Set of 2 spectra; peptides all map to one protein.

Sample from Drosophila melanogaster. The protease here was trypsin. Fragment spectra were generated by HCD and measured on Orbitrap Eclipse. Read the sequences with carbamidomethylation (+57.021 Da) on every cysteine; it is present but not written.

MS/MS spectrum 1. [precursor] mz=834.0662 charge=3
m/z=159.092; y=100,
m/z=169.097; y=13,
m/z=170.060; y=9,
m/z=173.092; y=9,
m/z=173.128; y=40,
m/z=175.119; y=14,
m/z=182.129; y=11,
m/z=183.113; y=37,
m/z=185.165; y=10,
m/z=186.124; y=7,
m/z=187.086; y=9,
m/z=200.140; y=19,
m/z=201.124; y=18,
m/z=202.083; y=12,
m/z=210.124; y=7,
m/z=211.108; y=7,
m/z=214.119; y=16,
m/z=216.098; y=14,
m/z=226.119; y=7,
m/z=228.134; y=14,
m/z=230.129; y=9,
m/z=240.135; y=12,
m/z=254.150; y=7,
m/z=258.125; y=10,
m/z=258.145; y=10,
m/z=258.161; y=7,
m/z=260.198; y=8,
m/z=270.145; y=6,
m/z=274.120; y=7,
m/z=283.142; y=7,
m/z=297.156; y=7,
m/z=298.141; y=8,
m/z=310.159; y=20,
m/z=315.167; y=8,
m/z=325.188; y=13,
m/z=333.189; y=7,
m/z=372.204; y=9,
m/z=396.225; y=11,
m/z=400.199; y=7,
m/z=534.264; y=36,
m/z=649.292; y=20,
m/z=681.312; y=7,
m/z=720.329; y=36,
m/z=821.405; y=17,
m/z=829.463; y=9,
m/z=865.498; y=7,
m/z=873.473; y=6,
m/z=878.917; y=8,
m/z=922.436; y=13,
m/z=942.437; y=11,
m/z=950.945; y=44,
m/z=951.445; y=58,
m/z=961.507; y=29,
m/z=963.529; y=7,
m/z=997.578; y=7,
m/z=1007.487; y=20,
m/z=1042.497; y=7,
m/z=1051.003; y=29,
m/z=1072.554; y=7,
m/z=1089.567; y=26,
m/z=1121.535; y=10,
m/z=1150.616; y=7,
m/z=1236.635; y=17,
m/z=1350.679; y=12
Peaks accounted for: 175.119 = y1 | 333.189 = y3 | 534.264 = y5 | 649.292 = y6 | 720.329 = y7 | 961.507 = y9 | 1089.567 = y10 | 1236.635 = y11 | 1350.679 = y12 | 821.405 = y15(2+) | 878.917 = y16(2+) | 922.436 = y17(2+) | 950.945 = y18(2+) | 1007.487 = y19(2+) | 1051.003 = y20(2+) | 214.119 = b3 | 400.199 = b4 | 942.437 = y18-NH3(2+) | 1042.497 = y20-NH3(2+) | 186.124 = a3 | 372.204 = a4 | 173.128 = internal SI-CO | 183.113 = internal SI-H2O | 201.124 = internal SI | 202.083 = internal SN | 230.129 = internal AW-CO | 240.135 = internal SIG-H2O | 258.125 = internal AW | 258.145 = internal SIG | 274.120 = internal WS | 159.092 = imm. W | 951.445 = y18(2+) iso1
Sequence: AAAWSIGSDGSFNFQKLADSNSAR 99%

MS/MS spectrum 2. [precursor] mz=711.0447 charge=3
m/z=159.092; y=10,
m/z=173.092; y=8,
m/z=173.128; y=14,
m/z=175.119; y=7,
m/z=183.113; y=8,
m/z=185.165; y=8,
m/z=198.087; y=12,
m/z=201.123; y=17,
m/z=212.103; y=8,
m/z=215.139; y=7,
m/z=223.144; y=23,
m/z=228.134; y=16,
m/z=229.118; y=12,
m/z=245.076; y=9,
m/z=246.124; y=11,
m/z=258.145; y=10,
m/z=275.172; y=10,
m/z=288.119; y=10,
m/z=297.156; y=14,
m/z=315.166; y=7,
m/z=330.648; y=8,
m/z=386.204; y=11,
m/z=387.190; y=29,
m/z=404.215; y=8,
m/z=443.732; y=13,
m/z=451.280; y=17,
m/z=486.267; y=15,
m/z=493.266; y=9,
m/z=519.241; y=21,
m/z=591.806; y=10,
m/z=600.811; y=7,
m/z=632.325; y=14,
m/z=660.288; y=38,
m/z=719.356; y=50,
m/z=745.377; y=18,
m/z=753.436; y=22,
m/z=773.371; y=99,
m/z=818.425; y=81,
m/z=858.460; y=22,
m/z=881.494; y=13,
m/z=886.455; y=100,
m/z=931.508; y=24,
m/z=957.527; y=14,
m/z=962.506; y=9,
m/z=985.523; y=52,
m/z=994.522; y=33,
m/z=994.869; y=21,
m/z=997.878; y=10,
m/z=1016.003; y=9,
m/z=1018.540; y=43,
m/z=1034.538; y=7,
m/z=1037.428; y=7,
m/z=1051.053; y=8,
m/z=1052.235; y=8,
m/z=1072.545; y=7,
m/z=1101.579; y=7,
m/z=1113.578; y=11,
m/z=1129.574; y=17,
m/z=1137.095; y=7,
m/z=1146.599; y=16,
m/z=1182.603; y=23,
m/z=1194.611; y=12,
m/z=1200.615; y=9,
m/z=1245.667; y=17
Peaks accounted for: 275.172 = y2 | 404.215 = y3 | 519.241 = y4 | 632.325 = y5 | 719.356 = y6 | 818.425 = y7 | 931.508 = y8 | 1018.540 = y9 | 1146.599 = y10 | 1245.667 = y11 | 660.288 = b5 | 330.648 = b5(2+) | 773.371 = b6 | 387.190 = b6(2+) | 886.455 = b7 | 443.732 = b7(2+) | 985.523 = b8 | 493.266 = b8(2+) | 1113.578 = b9 | 1200.615 = b10 | 600.811 = b10(2+) | 258.145 = y2-NH3 | 386.204 = y3-H2O | 1129.574 = y10-NH3 | 1182.603 = b10-H2O | 591.806 = b10-H2O(2+) | 745.377 = a6 | 858.460 = a7 | 957.527 = a8 | 173.128 = internal SI-CO | 183.113 = internal SI-H2O | 201.123 = internal SI | 228.134 = internal NL | 229.118 = internal ID | 245.076 = internal DE | 297.156 = internal VQS-H2O | 315.166 = internal VQS
Sequence: RQCTNLIVQSIVSIDEQK 99%

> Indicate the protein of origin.
Apolipophorins (apolpp, Q9V496).